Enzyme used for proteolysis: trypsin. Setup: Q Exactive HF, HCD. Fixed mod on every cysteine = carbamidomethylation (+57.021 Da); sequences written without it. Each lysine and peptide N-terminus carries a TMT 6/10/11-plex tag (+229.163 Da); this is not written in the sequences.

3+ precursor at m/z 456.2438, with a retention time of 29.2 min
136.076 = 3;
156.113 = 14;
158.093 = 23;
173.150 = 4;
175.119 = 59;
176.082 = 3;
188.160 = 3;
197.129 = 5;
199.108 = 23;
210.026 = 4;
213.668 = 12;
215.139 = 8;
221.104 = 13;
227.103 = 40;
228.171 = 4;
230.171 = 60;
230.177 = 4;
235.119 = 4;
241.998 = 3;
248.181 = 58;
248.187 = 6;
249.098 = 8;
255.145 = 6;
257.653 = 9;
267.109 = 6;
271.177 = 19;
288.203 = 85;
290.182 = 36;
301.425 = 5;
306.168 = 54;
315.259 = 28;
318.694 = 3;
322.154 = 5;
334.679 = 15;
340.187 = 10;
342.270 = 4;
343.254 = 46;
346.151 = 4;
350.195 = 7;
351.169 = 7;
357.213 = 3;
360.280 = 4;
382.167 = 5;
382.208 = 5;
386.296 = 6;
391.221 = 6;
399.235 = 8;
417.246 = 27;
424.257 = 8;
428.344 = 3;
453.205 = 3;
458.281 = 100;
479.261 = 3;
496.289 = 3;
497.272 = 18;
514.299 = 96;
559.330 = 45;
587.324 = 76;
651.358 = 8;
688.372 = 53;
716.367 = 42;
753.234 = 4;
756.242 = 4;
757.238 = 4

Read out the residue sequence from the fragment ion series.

The precursor at m/z 456.2438, charge 3+, has a neutral mass of 1365.710 Da.

y series (read from the C-terminus; start 19.018, water plus a proton):
y1 175.119: +156.101 = R
y2 288.203: +113.084 = L/I
y3 417.246: +129.043 = E
y4 514.299: +97.053 = P
y5 651.358: +137.059 = H
How far from the last y ion to MH+? 715.36 = an unresolved gap

b series | from N-terminus | start H+ (1.007):
b1 343.254: +342.247 = L/I with the terminal +229.16
b2 458.281: +115.027 = D
b3 587.324: +129.043 = E
b4 716.367: +129.043 = E

The spectrum is assigned to LDEEHPELR, calculated mass 1365.709 Da. Note that the steps do not separate L from I.

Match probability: 99%
Fragment annotation: 158.093: y1-NH3+; 175.119: y1+; 199.108: internal PE-CO; 227.103: internal PE; 230.171: tag ion; 235.119: internal HP; 249.098: internal EH-H2O; 257.653: y4++; 267.109: internal EH; 271.177: y2-NH3+; 288.203: y2+; 315.259: a1+; 340.187: internal PEL; 343.254: b1+; 399.235: y3-H2O+; 417.246: y3+; 458.281: b2+; 496.289: y4-H2O+; 497.272: y4-NH3+; 514.299: y4+; 559.330: a3+; 587.324: b3+; 651.358: y5+; 688.372: a4+; 716.367: b4+